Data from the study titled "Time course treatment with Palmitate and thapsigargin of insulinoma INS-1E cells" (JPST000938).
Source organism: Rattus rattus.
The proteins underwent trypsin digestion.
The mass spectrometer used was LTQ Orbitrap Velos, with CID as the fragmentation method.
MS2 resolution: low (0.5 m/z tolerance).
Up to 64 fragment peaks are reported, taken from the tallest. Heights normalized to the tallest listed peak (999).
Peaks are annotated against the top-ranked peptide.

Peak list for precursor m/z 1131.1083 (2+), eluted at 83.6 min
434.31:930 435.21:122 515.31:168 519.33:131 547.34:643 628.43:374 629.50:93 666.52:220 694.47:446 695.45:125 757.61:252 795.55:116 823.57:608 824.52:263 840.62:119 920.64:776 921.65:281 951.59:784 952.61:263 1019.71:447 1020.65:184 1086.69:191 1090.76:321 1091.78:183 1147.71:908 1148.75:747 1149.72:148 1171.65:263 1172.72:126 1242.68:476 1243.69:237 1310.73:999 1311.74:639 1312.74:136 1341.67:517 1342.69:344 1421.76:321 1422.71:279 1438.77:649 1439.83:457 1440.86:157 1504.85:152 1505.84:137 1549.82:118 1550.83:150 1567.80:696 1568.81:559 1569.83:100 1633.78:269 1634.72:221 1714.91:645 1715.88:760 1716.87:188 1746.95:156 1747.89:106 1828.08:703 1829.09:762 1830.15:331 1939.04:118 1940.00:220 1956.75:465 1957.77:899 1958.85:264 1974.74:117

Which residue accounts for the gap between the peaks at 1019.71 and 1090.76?
Between the peaks lies a gap of 71.05, matching alanine (A), for which the residue mass is 71.04.

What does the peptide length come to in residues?
Number of residues: 16.

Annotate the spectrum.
{"y4": 515.31, "y5": 628.43, "y6": 757.61, "y7": 920.64, "y8": 1019.71, "y9": 1090.76, "y10": 1147.71, "y11": 1310.73, "y12": 1438.77, "y13": 1567.80, "y14": 1714.91, "y15": 1828.08, "b1": 434.31, "b2": 547.34, "b3": 694.47, "b4": 823.57, "b5": 951.59, "b7": 1171.65, "b8": 1242.68, "b9": 1341.67, "b10": 1504.85, "b11": 1633.78, "b12": 1746.95, "y13-H2O": 1549.82, "y13-NH3": 1550.83, "a2": 519.33, "a3": 666.52, "a4": 795.55, "a6": 1086.69, "b1 isotope": 435.21, "y5 isotope": 629.50, "b3 isotope": 695.45, "b4 isotope": 824.52, "y7 isotope": 921.65, "b5 isotope": 952.61, "y8 isotope": 1020.65, "y9 isotope": 1091.78, "y10 isotope": 1148.75, "b7 isotope": 1172.72, "b8 isotope": 1243.69, "y11 isotope": 1311.74, "b9 isotope": 1342.69, "y12 isotope": 1439.83, "b10 isotope": 1505.84, "y13 isotope": 1568.81, "b11 isotope": 1634.72, "y14 isotope": 1715.88, "b12 isotope": 1747.89, "y15 isotope": 1829.09}

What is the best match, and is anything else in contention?
[iTRAQ8plex]-ELFEQYGAVYEINILR 0.99

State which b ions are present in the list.
b1, b2, b3, b4, b5, b7, b8, b9, b10, b11 and b12.